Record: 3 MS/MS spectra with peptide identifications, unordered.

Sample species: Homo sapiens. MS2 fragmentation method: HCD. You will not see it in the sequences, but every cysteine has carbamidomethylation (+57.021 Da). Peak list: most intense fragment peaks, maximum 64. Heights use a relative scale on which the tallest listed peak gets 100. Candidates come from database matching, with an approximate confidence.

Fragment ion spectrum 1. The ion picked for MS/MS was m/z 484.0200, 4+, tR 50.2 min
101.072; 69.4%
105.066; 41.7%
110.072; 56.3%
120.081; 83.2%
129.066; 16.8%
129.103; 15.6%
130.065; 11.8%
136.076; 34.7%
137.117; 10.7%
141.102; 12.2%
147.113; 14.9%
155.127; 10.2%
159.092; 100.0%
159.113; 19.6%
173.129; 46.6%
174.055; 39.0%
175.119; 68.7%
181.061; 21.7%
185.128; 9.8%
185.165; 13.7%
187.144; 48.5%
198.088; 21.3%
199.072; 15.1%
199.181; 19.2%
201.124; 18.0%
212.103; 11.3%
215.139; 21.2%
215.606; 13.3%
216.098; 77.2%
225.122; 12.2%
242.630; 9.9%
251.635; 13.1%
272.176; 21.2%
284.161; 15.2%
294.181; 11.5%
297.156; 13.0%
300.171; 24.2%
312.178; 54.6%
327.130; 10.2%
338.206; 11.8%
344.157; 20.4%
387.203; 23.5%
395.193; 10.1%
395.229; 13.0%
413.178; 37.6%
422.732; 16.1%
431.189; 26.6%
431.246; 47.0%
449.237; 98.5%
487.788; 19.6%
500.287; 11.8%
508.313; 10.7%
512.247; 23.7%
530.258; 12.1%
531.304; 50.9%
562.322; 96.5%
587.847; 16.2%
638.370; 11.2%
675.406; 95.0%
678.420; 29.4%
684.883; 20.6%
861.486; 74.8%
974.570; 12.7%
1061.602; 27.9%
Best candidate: SQQSVQTLSLWLIHHR, probable, 90%
Intensity explained: 72%; Residues the ladder does not order: S1-Q2
Explained peaks:
159.092 immonium W
449.237 y3
562.322 y4
675.406 y5
216.098 b2
861.486 y6
101.072 immonium Q
175.119 y1
110.072 immonium H
312.178 y2
531.304 y8 2+
187.144 int. TL-CO
431.246 y6 2+
173.129 int. LS-CO
413.178 b4-H2O
1061.602 y8
431.189 b4
300.171 int. LW
512.247 b5-H2O
387.203 int. SLW
198.088 b2-H2O
215.139 int. TL
272.176 int. LW-CO
344.157 b3
487.788 y7 2+
201.124 int. LS
587.847 y9 2+
422.732 y6-NH3 2+
199.072 b2-NH3
974.570 y7
225.122 y3 2+
530.258 b5
500.287 int. LSLW
338.206 y5 2+
638.370 y10 2+
327.130 b3-NH3

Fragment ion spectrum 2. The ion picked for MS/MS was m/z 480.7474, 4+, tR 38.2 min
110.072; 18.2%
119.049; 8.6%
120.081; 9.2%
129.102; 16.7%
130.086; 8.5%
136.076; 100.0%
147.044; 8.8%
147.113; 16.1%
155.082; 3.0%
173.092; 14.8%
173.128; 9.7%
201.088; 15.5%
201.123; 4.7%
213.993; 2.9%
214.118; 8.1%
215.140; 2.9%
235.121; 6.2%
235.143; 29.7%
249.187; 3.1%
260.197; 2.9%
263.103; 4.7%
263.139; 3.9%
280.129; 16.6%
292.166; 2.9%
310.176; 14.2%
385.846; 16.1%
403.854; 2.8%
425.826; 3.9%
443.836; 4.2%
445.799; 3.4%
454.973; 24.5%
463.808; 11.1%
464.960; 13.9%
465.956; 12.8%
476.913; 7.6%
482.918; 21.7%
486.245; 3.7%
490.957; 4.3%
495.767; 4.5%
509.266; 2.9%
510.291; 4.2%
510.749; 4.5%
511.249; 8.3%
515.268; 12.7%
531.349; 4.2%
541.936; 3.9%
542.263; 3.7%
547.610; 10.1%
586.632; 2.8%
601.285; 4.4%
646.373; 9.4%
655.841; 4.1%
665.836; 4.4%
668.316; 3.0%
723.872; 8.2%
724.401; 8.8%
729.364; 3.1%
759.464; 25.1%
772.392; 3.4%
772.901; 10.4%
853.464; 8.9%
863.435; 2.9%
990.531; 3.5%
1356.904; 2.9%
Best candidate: YVNPHGYVHETLTVYK, confident, 99%
Intensity explained: 50%; Residues the ladder does not order: Y1-V2, H5-G6, Y7-V8, E10-L12, T13-V14
Explained peaks:
136.076 immonium Y
235.143 a2
482.918 y12 3+
110.072 immonium H
129.102 y1-H2O
147.113 y1
310.176 y2
515.268 y13 3+
173.128 int. TV-CO
853.464 y7
130.086 y1-NH3
723.872 y12 2+
214.118 int. VN
235.121 int. PH
201.123 int. TV
495.767 y8 2+
510.291 y4
263.139 b2
990.531 y8
772.392 y13 2+
668.316 b6
292.166 y2-H2O
215.140 int. TL

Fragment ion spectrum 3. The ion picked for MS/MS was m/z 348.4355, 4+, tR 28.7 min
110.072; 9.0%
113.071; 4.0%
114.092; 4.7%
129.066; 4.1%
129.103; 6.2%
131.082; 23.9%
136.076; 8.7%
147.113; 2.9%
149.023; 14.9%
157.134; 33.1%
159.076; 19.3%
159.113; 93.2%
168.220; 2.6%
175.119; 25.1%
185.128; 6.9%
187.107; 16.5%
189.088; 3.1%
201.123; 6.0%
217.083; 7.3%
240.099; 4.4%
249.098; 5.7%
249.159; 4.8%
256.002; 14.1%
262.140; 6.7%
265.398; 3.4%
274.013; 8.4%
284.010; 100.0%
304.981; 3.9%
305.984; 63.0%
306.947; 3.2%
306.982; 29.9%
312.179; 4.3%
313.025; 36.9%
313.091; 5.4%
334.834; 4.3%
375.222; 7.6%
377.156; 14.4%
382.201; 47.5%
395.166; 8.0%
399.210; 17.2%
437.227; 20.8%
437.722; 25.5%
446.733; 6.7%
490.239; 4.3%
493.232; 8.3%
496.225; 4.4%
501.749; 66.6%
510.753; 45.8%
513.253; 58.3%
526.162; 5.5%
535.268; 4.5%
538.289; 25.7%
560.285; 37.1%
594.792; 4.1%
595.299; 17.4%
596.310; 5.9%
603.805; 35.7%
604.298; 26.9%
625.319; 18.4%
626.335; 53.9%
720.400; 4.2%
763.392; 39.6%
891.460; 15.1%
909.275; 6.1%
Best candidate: LASVEQHINSHR, confident, 99%
Intensity explained: 61%; Residues the ladder does not order: L1-A2
Explained peaks:
159.113 int. SV-CO
501.749 y8-H2O 2+
513.253 y4
626.335 y5
382.201 y6 2+
510.753 y8 2+
763.392 y6
560.285 y9 2+
603.805 y10 2+
157.134 a2
437.722 y7-NH3 2+
175.119 y1
131.082 int. AS-CO
437.227 y7-H2O 2+
159.076 int. AS
595.299 y10-NH3 2+
399.210 y3
187.107 int. SV
891.460 y7
377.156 int. EQH-H2O
110.072 immonium H
395.166 int. EQH
185.128 b2
496.225 y4-NH3
312.179 y2
594.792 y10-H2O 2+